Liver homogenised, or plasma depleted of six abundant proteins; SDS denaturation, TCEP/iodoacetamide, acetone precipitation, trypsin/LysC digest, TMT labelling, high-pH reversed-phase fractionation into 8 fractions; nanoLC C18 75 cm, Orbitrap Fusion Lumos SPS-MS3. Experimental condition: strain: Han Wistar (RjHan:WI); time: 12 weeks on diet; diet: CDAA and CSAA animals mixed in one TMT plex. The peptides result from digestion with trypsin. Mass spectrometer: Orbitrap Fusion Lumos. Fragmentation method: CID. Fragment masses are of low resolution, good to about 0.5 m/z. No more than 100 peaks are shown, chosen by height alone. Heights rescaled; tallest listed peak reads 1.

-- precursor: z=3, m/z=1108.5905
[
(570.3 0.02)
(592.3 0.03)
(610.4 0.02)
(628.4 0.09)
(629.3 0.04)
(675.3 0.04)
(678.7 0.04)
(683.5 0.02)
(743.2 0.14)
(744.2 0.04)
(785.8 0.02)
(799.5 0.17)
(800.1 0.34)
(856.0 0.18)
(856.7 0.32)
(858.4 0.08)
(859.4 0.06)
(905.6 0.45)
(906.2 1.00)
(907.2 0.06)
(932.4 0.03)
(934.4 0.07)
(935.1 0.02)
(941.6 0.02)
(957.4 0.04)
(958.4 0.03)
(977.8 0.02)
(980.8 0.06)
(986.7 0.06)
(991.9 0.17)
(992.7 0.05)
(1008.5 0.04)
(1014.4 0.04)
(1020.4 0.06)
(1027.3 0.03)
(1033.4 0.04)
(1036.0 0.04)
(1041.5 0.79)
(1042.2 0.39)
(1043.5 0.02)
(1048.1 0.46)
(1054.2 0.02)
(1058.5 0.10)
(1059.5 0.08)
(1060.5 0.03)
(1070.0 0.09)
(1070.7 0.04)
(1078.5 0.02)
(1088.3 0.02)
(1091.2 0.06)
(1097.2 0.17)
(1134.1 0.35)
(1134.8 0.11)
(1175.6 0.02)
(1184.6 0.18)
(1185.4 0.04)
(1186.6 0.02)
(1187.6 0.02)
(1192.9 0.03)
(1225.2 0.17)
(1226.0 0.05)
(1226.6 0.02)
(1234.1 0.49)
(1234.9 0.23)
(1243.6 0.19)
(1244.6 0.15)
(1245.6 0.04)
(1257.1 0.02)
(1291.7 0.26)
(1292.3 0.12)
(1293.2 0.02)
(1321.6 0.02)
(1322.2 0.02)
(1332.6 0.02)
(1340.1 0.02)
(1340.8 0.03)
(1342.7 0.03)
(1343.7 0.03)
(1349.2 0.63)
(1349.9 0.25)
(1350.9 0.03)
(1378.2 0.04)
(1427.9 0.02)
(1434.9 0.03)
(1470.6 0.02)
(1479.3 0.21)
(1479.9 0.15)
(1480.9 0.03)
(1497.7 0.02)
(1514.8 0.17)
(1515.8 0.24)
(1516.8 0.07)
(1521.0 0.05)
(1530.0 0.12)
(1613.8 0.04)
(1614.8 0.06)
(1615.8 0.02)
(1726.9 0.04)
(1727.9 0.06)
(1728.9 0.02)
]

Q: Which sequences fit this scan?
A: {"(tmt)-NIILEEGK(tmt)EILVGDVGQTVDDPYTTF": "99%"}

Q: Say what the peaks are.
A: b(3) at 570.3 | y(5)-H2O at 610.4 | y(5) at 628.4 | y(5)+i at 629.3 | b(4) at 683.5 | y(6) or b(9)^2 at 743.2 | b(10)^2 at 799.5 | b(11)^2 at 856.0 | y(7) at 858.4 | y(7)+i at 859.4 | b(12)^2 at 905.6 | b(6) at 941.6 | y(8) at 957.4 | b(14)^2 at 991.9 | b(15)^2 at 1041.5 | y(9) at 1058.5 | y(9)+i at 1059.5 | b(16)^2 at 1070.0 | b(17)^2 at 1134.1 | b(18)^2 at 1184.6 | b(19)-NH3^2 or b(19)-H2O^2 at 1225.2 | b(19)^2 at 1234.1 | y(11) at 1243.6 | y(11)+i at 1244.6 | b(20)^2 at 1291.7 | y(12) at 1342.7 | y(12)+i at 1343.7 | b(21)^2 at 1349.2 | b(23)^2 at 1479.3 | y(14) at 1514.8 | y(15) at 1613.8 | y(16) at 1726.9

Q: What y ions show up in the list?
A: y5, y7, y8, y9, y11, y12, y14, y15 and y16.

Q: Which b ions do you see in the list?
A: b3, b4, b6, b10, b11, b12, b14, b15, b16, b17, b18, b19, b20, b21 and b23.